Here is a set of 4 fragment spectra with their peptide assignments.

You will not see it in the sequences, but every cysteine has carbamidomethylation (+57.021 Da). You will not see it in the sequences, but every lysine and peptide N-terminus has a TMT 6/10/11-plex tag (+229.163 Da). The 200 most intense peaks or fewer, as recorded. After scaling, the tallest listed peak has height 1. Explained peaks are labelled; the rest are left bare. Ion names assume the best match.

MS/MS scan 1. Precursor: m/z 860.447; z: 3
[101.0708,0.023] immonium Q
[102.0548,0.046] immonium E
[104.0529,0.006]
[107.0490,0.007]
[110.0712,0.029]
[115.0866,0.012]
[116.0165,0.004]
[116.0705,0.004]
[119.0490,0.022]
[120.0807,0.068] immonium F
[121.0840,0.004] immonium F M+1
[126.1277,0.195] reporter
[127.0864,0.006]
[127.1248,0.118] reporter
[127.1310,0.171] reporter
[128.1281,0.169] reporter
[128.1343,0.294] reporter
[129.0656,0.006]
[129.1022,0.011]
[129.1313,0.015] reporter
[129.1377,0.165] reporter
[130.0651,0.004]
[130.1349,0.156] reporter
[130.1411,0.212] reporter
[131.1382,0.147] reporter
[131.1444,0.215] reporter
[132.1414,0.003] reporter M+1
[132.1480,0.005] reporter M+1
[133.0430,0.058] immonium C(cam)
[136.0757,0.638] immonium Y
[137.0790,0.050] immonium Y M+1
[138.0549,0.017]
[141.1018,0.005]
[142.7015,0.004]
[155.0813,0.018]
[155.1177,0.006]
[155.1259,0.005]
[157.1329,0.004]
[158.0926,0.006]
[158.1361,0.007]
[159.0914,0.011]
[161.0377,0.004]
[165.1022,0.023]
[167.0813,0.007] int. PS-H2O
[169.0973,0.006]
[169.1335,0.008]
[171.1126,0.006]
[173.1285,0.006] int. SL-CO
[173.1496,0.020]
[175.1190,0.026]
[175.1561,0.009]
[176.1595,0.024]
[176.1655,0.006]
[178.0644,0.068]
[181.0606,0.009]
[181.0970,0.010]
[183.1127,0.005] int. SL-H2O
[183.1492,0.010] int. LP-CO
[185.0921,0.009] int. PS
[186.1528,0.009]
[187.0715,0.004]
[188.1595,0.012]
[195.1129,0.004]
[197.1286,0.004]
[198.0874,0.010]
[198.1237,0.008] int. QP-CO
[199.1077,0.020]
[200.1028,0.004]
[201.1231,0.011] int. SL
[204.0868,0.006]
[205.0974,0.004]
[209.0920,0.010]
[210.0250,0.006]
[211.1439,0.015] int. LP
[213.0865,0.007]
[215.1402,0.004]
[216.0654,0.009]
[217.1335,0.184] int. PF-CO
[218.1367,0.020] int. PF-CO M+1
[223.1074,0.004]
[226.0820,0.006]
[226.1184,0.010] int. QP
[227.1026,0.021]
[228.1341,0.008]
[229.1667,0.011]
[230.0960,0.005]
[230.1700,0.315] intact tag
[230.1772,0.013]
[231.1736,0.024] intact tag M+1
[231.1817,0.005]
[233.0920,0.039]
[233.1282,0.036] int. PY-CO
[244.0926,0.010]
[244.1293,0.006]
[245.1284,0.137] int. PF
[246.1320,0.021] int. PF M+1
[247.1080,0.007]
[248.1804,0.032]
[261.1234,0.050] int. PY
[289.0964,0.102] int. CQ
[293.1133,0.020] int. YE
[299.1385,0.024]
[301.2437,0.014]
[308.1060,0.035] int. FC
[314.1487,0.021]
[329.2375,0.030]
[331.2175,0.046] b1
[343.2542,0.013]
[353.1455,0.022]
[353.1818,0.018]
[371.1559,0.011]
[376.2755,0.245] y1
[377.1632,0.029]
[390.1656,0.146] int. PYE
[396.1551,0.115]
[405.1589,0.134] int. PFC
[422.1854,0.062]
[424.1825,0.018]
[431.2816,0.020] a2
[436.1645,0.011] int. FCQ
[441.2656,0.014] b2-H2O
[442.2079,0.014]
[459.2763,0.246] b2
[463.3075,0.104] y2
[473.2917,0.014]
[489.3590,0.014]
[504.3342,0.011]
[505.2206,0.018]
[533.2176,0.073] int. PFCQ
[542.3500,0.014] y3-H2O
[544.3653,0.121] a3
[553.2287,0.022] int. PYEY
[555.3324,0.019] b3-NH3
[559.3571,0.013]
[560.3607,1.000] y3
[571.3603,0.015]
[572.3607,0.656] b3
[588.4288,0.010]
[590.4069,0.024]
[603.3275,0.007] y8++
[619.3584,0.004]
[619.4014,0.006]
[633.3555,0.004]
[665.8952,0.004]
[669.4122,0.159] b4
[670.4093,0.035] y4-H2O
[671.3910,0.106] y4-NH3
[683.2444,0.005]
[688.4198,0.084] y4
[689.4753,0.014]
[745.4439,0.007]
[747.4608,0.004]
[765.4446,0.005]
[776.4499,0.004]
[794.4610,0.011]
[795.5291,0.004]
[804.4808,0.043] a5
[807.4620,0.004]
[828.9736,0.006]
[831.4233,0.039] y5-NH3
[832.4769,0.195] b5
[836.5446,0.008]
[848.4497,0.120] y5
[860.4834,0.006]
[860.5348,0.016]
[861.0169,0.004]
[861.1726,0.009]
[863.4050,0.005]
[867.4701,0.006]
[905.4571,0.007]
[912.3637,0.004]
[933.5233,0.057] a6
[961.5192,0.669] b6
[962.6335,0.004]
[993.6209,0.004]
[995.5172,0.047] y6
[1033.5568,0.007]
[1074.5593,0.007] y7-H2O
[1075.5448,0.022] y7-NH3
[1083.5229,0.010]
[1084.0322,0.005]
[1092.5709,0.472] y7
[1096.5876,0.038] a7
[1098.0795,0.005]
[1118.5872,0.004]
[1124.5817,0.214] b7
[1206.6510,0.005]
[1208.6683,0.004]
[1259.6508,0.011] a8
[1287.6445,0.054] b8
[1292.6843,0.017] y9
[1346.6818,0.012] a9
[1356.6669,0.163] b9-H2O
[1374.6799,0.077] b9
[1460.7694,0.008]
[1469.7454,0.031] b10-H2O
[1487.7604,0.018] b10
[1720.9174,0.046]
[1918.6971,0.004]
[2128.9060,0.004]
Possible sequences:
  TQLPYEYYSLPFCQPSK, 99%
Theoretical neutral mass: 2578.3183 Da | Residues the ladder does not order: none

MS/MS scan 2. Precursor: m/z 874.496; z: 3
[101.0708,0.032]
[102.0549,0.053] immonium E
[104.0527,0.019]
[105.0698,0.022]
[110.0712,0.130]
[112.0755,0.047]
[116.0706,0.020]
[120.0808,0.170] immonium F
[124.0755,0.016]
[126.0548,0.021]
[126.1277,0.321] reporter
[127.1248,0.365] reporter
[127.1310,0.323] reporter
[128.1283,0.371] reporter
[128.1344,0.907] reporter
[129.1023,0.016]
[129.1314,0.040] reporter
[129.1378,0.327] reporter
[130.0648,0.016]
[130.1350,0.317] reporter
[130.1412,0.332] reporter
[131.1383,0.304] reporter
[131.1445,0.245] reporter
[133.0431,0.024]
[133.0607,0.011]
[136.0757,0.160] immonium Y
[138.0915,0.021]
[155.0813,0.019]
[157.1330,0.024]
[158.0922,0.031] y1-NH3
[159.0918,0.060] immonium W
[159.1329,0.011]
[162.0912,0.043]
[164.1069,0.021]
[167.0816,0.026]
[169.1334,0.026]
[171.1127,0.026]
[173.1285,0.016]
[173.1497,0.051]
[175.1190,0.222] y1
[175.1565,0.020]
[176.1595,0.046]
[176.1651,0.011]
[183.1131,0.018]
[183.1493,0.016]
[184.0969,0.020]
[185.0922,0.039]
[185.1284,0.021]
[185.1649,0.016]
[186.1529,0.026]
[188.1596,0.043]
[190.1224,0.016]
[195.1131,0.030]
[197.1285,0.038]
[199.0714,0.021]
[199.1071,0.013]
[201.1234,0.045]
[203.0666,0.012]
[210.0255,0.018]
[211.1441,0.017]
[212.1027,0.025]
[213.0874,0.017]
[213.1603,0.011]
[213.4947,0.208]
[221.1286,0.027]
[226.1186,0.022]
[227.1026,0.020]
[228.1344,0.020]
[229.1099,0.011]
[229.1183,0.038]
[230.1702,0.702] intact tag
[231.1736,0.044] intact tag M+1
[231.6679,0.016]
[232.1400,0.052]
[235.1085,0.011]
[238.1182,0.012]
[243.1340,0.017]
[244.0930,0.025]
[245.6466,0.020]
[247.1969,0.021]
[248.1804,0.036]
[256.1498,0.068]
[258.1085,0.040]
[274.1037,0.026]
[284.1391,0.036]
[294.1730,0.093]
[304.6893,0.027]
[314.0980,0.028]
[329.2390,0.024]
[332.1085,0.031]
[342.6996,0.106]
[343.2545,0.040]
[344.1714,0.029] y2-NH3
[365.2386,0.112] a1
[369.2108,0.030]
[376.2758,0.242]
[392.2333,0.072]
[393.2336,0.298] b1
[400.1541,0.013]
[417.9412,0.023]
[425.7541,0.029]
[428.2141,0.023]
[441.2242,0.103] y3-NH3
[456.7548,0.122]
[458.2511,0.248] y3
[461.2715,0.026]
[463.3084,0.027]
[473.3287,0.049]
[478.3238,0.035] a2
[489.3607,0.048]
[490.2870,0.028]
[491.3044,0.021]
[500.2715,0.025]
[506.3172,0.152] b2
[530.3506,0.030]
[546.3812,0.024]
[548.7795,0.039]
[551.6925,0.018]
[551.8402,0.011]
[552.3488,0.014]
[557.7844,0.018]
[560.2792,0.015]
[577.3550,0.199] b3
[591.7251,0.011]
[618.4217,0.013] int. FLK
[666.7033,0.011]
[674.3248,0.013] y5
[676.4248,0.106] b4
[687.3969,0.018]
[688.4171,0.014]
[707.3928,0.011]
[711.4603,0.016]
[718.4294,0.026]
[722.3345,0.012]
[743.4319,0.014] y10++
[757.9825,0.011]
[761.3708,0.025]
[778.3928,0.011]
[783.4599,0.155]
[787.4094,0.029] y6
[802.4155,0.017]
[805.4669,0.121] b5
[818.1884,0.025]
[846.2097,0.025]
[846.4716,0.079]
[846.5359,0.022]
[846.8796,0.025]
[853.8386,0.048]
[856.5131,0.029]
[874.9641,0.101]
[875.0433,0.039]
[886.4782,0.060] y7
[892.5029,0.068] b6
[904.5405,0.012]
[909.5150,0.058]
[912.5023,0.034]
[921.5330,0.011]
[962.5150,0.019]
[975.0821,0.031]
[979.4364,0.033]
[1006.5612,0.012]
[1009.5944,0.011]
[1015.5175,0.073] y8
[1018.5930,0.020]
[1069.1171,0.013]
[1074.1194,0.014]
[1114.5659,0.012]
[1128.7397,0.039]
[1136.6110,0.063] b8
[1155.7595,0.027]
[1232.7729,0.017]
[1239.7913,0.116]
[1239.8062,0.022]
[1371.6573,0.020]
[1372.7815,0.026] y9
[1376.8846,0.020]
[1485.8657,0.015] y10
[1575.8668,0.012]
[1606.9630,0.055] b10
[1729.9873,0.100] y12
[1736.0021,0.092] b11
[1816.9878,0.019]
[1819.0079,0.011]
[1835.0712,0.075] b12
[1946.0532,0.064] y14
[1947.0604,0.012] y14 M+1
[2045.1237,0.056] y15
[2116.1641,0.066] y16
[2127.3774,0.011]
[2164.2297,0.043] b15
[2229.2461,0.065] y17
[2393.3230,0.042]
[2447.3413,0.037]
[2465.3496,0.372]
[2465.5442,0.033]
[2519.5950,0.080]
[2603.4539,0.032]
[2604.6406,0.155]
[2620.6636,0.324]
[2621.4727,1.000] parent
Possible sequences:
  YLAVESPFLKEVLSEPWR, 99%
Theoretical neutral mass: 2620.4671 Da | Residues the ladder does not order: P7-F8, S14-E15, P16-W17

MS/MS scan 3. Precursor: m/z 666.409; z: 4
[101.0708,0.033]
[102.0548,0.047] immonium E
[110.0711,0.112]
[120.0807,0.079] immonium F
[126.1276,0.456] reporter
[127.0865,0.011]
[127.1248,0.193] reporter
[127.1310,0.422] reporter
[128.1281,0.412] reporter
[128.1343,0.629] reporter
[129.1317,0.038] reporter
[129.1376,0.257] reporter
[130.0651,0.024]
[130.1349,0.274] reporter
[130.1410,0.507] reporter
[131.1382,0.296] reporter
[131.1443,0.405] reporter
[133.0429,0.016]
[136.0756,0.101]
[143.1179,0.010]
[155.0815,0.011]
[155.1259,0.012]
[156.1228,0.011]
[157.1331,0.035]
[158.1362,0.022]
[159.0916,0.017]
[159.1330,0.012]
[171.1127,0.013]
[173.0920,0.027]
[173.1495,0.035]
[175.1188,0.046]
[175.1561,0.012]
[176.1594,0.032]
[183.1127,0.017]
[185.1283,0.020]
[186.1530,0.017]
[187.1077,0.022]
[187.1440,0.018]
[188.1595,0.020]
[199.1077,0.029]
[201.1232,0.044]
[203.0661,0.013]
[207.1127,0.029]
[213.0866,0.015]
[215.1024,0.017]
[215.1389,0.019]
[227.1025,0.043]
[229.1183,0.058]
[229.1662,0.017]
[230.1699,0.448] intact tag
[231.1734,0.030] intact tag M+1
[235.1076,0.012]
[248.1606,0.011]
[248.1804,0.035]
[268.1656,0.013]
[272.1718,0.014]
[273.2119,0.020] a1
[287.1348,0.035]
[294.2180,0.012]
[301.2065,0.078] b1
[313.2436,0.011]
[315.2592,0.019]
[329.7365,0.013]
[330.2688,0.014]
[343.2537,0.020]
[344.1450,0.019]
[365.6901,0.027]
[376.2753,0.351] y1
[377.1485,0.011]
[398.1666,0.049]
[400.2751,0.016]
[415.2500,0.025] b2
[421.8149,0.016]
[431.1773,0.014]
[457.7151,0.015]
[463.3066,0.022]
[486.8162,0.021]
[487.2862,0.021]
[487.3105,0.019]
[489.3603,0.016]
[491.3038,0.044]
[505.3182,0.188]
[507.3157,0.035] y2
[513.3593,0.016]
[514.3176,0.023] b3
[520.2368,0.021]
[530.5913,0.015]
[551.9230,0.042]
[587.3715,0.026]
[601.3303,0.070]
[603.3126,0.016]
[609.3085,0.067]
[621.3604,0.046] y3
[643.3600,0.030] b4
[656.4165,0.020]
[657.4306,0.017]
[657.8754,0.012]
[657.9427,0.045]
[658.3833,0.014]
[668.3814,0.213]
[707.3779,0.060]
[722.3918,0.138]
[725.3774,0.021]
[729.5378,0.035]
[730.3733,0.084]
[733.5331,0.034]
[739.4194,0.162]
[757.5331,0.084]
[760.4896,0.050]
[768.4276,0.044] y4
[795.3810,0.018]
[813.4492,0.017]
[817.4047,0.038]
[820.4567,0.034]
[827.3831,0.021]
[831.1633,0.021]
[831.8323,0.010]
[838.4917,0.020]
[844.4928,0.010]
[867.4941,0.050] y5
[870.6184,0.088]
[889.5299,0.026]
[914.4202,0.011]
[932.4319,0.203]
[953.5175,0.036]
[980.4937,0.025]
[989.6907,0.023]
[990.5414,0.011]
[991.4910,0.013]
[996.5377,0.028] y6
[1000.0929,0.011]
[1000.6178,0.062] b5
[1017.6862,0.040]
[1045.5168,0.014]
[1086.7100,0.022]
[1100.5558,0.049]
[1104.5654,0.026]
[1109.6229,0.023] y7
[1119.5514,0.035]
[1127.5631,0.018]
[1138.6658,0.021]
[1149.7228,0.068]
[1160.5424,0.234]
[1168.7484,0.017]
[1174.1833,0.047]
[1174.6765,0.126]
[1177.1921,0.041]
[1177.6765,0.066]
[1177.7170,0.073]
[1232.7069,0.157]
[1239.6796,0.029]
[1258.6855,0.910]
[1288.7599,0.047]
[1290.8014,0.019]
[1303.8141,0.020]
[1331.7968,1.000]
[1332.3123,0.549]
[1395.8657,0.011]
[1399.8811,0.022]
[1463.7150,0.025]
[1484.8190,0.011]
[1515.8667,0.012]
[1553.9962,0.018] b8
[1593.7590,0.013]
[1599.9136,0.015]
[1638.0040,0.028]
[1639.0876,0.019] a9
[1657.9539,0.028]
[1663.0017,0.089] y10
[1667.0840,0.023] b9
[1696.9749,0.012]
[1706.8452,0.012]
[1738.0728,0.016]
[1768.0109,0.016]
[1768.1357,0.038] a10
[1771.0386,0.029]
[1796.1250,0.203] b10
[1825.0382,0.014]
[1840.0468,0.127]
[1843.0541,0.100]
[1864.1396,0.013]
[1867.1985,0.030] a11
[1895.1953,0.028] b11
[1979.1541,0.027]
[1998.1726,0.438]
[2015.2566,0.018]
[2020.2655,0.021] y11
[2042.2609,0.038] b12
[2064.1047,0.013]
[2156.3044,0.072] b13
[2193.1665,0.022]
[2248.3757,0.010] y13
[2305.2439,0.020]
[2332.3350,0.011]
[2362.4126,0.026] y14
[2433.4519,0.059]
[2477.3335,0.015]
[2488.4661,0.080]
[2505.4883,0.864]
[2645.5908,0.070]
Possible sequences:
  ANVEKPVKLEVFNMK, 90%
Theoretical neutral mass: 2661.6063 Da | Residues the ladder does not order: P6-K8

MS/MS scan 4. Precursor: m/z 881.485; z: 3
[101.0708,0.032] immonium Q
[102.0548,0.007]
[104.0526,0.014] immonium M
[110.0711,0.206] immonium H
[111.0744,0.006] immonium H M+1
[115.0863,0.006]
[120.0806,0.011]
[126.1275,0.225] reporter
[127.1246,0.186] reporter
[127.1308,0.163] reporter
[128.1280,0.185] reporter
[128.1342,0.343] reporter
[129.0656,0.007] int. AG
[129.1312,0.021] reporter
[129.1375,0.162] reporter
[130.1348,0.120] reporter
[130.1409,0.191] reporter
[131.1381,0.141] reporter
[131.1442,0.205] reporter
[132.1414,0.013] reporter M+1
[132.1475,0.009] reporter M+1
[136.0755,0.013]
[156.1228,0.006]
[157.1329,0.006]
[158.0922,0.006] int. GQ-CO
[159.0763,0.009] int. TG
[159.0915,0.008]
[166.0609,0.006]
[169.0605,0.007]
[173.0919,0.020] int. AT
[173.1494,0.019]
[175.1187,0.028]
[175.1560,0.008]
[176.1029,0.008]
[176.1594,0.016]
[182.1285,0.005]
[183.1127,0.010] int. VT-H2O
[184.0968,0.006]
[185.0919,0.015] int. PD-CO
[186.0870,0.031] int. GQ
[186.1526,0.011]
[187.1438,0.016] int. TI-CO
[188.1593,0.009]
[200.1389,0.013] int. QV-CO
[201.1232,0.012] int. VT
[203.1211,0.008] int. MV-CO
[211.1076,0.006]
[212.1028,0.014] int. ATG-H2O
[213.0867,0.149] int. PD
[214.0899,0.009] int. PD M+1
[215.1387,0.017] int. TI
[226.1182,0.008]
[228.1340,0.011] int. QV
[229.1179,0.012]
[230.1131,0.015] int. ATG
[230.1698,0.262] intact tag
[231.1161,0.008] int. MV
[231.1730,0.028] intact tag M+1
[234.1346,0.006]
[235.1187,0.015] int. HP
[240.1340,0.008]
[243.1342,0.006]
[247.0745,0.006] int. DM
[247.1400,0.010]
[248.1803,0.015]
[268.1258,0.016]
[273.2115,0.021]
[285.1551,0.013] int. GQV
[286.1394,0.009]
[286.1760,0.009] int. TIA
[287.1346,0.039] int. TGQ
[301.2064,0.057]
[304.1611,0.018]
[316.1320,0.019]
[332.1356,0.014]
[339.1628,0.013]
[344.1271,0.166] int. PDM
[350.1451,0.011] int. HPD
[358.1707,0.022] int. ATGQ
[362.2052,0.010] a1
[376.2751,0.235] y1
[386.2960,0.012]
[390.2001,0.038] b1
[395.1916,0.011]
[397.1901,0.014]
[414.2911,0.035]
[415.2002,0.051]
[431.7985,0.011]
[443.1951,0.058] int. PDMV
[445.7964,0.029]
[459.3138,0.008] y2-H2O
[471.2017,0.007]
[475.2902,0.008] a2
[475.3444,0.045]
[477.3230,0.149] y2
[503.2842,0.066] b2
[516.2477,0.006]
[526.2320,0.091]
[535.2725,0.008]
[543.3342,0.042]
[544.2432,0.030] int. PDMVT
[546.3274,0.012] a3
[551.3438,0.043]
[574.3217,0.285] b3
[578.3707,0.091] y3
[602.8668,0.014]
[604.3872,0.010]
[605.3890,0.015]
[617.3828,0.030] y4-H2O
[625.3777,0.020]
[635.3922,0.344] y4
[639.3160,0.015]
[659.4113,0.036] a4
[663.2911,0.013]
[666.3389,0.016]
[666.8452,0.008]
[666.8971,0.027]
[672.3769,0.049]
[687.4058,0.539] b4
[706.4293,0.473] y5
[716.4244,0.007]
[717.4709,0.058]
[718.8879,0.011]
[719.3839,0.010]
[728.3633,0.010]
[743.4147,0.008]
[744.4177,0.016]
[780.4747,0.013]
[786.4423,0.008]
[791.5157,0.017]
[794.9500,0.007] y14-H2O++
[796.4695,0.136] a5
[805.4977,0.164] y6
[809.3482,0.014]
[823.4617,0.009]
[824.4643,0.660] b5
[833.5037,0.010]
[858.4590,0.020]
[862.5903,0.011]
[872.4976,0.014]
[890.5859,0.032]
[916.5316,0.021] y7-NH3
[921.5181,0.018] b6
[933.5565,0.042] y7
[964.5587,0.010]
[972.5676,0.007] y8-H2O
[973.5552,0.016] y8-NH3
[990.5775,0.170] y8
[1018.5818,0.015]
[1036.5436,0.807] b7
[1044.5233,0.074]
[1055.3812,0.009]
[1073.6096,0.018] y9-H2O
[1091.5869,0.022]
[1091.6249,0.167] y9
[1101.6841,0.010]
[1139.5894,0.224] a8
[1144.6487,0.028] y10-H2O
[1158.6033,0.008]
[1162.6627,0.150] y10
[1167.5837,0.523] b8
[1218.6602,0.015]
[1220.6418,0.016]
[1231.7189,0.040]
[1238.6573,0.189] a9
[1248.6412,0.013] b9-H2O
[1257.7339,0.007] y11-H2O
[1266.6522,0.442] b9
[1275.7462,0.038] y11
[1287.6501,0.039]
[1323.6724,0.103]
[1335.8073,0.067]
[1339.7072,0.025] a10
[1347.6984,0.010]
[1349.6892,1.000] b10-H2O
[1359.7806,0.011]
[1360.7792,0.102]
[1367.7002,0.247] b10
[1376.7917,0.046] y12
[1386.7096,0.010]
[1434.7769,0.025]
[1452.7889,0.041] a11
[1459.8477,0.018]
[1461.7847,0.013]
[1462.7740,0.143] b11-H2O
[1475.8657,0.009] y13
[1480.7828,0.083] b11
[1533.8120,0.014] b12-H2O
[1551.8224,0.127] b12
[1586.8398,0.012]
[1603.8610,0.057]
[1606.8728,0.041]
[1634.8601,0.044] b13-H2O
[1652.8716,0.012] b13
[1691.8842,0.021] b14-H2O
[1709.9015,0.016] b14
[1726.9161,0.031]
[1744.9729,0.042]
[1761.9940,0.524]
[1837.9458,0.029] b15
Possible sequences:
  CLAIHPDMVTIATGQVAGTTK, 99%
Theoretical neutral mass: 2641.4337 Da | Residues the ladder does not order: none

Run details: The sample was taken from Homo sapiens. Proteolytic enzyme: trypsin. The peptides were measured on Q Exactive HF-X. These are deconvoluted peaks, so an ion of higher charge, the precursor included, can appear at its 1+ m/z.